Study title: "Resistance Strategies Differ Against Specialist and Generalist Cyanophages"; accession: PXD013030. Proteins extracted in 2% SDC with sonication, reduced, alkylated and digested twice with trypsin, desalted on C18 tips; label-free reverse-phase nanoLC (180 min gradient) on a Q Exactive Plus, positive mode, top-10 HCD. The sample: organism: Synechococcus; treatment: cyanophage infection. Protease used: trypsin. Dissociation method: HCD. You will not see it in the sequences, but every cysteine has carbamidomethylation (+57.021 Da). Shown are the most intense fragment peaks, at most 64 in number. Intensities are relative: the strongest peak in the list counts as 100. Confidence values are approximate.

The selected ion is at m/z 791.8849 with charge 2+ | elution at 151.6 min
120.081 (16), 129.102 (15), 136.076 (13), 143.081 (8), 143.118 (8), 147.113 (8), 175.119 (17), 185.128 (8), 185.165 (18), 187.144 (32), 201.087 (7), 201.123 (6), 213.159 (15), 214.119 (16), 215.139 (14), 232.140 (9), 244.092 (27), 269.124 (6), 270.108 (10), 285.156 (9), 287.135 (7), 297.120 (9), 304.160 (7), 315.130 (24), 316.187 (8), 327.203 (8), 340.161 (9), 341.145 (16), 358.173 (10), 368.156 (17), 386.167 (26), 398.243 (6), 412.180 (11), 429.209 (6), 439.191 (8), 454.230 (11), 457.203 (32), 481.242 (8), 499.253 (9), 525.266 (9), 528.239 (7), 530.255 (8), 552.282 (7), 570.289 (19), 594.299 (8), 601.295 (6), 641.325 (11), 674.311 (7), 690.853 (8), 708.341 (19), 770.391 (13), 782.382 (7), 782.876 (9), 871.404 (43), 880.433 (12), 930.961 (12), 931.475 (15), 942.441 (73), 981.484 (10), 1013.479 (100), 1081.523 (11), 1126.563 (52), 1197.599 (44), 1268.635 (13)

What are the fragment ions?
y1 175.119, y2 232.140, y5 594.299, y6 708.341, y7 871.404, y8 942.441, y9 1013.479, y10 1126.563, y11 1197.599, y12 1268.635, b3 244.092, b4 315.130, b5 386.167, b6 457.203, b7 570.289, b8 641.325, b4-H2O 297.120, b5-H2O 368.156, b6-H2O 439.191, b7-H2O 552.282, a4 287.135, a5 358.173, a6 429.209, prec-H2O++ 782.876, AA internal 143.081, AL internal 185.128, AAA internal 214.119, AAAL internal 327.203, Imm-F 120.081, Imm-Y 136.076

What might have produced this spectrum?
AGDAAALAAYNNTFGR
Probability correct: 99%

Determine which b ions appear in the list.
b3, b4, b5, b6, b7 and b8.

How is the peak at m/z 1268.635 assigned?
The peak at m/z 1268.635 belongs to y12, i.e. the last 12 residues (AALAAYNNTFGR), charge 1+.